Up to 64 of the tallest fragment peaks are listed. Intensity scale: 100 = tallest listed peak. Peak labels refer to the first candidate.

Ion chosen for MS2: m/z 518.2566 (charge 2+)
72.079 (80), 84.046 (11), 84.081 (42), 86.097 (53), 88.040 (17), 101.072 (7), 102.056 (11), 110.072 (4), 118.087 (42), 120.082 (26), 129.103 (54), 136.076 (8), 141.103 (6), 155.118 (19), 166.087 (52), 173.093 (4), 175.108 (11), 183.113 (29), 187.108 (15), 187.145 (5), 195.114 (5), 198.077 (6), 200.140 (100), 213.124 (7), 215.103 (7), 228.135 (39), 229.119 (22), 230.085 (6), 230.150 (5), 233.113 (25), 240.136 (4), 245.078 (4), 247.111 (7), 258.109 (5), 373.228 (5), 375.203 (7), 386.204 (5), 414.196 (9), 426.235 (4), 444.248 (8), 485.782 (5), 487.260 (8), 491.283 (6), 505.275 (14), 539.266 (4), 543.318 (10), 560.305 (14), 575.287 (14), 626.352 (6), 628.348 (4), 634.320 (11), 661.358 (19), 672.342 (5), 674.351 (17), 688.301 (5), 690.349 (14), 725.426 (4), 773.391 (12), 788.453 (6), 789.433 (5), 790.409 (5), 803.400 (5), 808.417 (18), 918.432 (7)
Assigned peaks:
86.097: imm. L/I
118.087: y1
84.081: imm. K-NH3
233.113: y2
88.040: imm. D
674.351: b6
575.287: b5
102.056: imm. E
84.046: imm. E-H2O
918.432: b8
215.103: y2-H2O
373.228: b3
803.400: b7
Best hit: KLMSDVEDV
Probability correct: 99%
Mods: none; Chemical formula: C43H74N10O17S; Precursor error: +3.1 ppm; Bond coverage: 5 of 8; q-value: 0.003; Protein: Bromodomain and WD repeat-containing protein 1 (BRWD1, Q9NSI6); Precursor neutral mass: 1034.499 Da; Stretches of unproven order: K1-M3, S4-D5

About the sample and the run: Sample species: Homo sapiens. Recorded for this sample: extract: MHC class I immunoprecipitated peptides. No protease was added before measurement. Spectrometer: orbitrap.